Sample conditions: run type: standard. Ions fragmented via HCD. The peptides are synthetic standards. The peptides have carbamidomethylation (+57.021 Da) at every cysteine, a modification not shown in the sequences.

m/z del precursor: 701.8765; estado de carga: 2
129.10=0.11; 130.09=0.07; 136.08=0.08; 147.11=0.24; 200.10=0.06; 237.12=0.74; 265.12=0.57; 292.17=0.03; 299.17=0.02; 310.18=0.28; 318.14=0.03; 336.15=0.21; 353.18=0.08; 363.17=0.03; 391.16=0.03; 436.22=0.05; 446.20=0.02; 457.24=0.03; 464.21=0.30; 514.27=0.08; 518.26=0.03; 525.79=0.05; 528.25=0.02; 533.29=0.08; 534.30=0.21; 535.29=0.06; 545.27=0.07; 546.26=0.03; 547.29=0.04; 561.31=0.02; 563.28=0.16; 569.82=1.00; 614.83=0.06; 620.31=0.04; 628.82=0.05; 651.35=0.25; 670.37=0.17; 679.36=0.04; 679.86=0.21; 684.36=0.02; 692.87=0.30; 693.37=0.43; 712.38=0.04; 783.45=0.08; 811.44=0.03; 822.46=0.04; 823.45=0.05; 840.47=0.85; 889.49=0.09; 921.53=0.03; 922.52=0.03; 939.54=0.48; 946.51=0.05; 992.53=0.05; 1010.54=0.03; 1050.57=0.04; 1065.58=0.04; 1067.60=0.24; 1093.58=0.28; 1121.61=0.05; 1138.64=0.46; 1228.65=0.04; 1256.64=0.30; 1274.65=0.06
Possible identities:
- TYAQVGLRGFYK (confidence 0.99)
PTMs: none
Molecular formula: C66H99N17O17
Calculated mass: 1401.7405 Da
Share of listed intensity explained: 91%
Precursor neutral mass: 1401.738 Da
Identified fragments: 147.11 y1, 310.18 y2, 457.24 y3, 514.27 y4, 670.37 y5, 783.45 y6, 840.47 y7, 939.54 y8, 1067.60 y9, 534.30 y9^2+, 1138.64 y10, 569.82 y10^2+, 651.35 y11^2+, 265.12 b2, 336.15 b3, 464.21 b4, 563.28 b5, 620.31 b6, 889.49 b8, 946.51 b9, 1093.58 b10, 547.29 b10^2+, 1256.64 b11, 628.82 b11^2+, 129.10 y1-H2O, 130.09 y1-NH3, 292.17 y2-H2O, 823.45 y7-NH3, 922.52 y8-NH3, 1050.57 y9-NH3, 525.79 y9-NH3^2+, 1121.61 y10-NH3, 561.31 y10-NH3^2+, 318.14 b3-H2O, 446.20 b4-H2O, 545.27 b5-H2O, 546.26 b5-NH3, 237.12 a2, 436.22 a4, 535.29 a5, 1065.58 a10, 1228.65 a11, 692.87 p-H2O^2+, 693.37 p-NH3^2+, 200.10 internal-AQ, 299.17 internal-AQV, 363.17 internal-YAQ, 136.08 imm Y